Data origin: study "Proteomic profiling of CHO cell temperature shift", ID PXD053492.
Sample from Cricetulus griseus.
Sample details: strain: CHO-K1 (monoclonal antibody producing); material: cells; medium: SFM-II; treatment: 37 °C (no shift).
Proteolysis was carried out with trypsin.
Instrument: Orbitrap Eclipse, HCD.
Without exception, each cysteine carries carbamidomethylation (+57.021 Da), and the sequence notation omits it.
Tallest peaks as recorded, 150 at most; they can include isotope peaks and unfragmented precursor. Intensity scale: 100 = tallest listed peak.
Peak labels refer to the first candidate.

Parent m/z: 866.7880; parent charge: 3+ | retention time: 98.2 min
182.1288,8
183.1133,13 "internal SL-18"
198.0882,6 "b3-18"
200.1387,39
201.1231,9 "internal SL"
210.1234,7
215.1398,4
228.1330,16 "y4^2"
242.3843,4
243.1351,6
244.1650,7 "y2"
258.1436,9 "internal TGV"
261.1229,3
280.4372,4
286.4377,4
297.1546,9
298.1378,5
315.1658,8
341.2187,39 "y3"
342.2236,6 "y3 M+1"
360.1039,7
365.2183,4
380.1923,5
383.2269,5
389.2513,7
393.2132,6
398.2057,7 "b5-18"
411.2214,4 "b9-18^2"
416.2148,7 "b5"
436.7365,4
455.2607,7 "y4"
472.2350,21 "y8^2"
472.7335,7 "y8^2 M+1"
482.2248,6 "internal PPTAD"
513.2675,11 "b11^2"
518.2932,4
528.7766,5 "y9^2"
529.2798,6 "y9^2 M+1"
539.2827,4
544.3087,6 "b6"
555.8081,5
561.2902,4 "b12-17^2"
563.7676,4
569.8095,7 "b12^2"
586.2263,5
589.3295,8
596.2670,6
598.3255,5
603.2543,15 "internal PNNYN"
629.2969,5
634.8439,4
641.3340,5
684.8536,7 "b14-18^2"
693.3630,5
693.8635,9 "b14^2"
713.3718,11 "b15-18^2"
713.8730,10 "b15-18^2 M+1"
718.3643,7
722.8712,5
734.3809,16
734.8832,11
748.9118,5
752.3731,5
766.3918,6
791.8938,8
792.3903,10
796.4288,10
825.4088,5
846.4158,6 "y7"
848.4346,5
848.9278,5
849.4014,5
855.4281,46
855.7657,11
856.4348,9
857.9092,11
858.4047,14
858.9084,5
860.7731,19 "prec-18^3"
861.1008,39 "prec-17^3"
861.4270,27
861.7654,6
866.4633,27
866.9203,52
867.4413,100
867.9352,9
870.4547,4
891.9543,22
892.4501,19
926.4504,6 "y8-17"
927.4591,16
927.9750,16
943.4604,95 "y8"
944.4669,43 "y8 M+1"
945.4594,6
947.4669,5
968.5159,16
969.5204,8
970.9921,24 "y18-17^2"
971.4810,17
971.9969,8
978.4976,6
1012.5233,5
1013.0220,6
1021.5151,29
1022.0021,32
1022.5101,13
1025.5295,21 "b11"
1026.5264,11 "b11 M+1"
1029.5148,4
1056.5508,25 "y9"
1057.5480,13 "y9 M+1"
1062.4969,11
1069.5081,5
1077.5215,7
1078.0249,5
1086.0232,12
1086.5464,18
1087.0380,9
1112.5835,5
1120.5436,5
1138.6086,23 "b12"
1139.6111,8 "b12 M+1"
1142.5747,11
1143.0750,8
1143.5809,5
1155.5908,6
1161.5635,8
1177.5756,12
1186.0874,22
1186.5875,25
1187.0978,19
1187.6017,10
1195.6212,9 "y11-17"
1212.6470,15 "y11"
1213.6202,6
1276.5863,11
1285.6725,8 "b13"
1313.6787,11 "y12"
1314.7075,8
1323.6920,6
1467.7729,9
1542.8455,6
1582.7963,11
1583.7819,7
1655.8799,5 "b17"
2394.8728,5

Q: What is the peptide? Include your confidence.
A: GSASLKPPTADLFTGVLPNNYNPPK - 0.99

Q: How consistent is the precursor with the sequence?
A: Theoretical m/z = 866.7903, thus error = -2.6 ppm.

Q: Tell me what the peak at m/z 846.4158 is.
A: What appears at m/z 846.4158 is y7, namely the last 7 residues (NNYNPPK), charge 1+.

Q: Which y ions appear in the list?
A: y2, y3, y4, y7, y8, y9, y11 and y12.